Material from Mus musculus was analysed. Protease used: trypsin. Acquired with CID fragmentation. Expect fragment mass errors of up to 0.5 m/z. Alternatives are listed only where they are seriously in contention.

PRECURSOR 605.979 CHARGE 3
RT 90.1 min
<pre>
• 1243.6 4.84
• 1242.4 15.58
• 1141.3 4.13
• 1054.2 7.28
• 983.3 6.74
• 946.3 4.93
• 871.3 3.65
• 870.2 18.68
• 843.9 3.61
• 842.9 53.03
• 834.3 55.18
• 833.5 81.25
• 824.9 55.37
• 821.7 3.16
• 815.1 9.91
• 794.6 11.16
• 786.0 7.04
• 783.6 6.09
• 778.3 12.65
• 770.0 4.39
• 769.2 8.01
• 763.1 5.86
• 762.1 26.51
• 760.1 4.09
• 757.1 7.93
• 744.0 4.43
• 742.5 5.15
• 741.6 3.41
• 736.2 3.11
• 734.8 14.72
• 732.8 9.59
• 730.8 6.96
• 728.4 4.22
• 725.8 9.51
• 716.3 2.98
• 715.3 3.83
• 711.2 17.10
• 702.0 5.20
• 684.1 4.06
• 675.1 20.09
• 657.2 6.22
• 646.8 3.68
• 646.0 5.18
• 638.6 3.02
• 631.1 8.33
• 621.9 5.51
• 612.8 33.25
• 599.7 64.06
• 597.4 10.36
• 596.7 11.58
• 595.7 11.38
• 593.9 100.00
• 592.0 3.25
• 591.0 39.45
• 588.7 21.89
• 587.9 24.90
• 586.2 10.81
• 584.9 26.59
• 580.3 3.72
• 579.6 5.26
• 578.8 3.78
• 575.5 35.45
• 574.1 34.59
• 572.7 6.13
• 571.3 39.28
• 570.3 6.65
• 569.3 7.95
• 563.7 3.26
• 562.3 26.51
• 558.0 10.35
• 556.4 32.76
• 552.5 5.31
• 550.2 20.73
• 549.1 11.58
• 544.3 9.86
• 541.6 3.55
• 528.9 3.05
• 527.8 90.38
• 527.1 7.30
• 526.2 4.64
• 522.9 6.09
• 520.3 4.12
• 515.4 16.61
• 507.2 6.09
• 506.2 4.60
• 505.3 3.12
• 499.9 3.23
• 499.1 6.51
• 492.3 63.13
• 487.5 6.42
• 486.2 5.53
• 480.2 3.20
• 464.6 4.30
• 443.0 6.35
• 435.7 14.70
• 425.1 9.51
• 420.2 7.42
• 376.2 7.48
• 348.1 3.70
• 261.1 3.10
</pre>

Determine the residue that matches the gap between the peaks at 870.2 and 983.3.
Gap: 113.1 | Match: leucine or isoleucine (L/I) | Residue mass: 113.1

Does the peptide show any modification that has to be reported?
Yes, this peptide carries a TMT 6/10/11-plex tag on the N-terminus.

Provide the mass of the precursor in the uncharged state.
(m/z − 1.00728) × 3 = 1814.915 Da.

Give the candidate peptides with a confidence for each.
(tmt)-YGSGYLLASTPESEL 0.99

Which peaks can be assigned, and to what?
y_5+ (574.1); y_6+ (675.1); y_7+ (762.1); y_9+ (946.3); b_5+ (757.1); b_6+ (870.2); b_6++ (435.7); b_7+ (983.3); b_7++ (492.3); b_8++ (527.8); b_9++ (571.3); b_10+ (1242.4); b_12++ (734.8); b_13++ (778.3); b_14++ (842.9); y_8-H2O+ (815.1); b_9-H2O++ (562.3); b_10-H2O++ (612.8); b_12-H2O++ (725.8); b_13-H2O++ (769.2); precursor-H2O+++ (599.7); y_7+ iso1 (763.1); b_6+ iso1 (871.3); b_10+ iso1 (1243.6)

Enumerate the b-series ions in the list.
b5, b6, b7, b8, b9, b10, b12, b13 and b14.

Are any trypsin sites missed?
Missed sites: 0.

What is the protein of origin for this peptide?
Sodium-dependent neutral amino acid transporter SLC6A17 (Slc6a17, Q8BJI1), residues 713 to 727.

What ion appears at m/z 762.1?
Assignment for m/z 762.1: y_7+, i.e. the last 7 residues (STPESEL), charge 1+.